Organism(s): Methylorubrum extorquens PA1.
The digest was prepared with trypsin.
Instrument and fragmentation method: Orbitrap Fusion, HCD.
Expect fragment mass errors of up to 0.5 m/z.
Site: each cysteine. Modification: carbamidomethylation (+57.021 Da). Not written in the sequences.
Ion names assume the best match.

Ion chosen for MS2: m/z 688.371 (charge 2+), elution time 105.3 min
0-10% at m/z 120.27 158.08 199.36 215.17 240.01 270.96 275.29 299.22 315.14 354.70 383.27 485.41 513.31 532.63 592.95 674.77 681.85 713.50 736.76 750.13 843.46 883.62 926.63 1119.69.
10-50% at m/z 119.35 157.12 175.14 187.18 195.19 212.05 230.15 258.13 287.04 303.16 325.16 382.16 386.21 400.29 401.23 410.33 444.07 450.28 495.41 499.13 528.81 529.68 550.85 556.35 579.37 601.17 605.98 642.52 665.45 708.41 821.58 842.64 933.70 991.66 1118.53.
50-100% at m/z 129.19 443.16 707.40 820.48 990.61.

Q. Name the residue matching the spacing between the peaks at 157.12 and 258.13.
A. Taking the difference yields 101.01, in agreement with threonine (T), residue mass 101.05.

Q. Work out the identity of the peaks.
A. y9 990.61, y6 707.40, y7 820.48, b4 443.16, a1 129.19, y5 579.37, y4 450.28, y3 303.16, a2 230.15, y8 933.70, y10-H2O 2+ 550.85, y9 13C 991.66, y1 175.14, b1 157.12, y7 13C 821.58, b5 556.35, b4 13C 444.07, b3 386.21, b2 258.13, y6 13C 708.41, y10 1118.53, b8 926.63, y10 13C 1119.69, b2-H2O 240.01

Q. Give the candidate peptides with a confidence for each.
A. [Carbamyl]-ITQGLLQEFGAR, very likely

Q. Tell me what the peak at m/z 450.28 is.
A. What appears at m/z 450.28 is y4, namely the last 4 residues (FGAR), charge 1+.

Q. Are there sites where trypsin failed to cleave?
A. Missed cleavages: none.